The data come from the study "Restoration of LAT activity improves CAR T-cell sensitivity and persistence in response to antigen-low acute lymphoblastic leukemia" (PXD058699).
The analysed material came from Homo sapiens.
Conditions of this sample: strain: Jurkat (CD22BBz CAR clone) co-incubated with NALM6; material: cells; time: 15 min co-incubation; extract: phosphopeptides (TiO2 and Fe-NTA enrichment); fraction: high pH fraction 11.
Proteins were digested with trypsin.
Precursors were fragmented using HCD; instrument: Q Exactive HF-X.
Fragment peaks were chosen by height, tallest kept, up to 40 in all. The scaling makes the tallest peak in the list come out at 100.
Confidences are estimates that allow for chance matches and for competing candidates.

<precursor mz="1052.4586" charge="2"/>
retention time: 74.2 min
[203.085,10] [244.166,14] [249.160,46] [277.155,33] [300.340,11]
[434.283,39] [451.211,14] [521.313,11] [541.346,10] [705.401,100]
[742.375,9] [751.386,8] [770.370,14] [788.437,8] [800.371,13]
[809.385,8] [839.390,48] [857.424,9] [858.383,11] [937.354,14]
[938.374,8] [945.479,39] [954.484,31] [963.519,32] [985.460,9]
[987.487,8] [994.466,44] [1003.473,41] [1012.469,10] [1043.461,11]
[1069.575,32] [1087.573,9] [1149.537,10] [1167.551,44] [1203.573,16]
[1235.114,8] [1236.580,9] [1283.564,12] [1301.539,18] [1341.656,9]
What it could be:
- AMVSPFHS[+79.9663]PPST[+79.9663]PSSPGVR[+6.0201] (confidence 80%)
- AMVSPFHS[+79.9663]PPS[+79.9663]TPSSPGVR[+6.0201] (confidence 5%)
Localization is not certain.
Protein: CapZ-interacting protein (RCSD1, Q6JBY9)
Organism: Homo sapiens
Assigned peaks for the leading candidate:
y4	434.283
y5	521.313
y7	705.401
y11	1167.551
b2	203.085
b7	770.370
b8	937.354
y8-H3PO4	788.437
y11-H3PO4	1069.575
y11-H2O	1149.537
y12-H3PO4	1236.580
y15-H3PO4^2+	809.385
b8-H3PO4	839.390
b12-H3PO4	1301.539
a7	742.375
precursor-H3PO4^2+	1003.473
precursor-H2O^2+	1043.461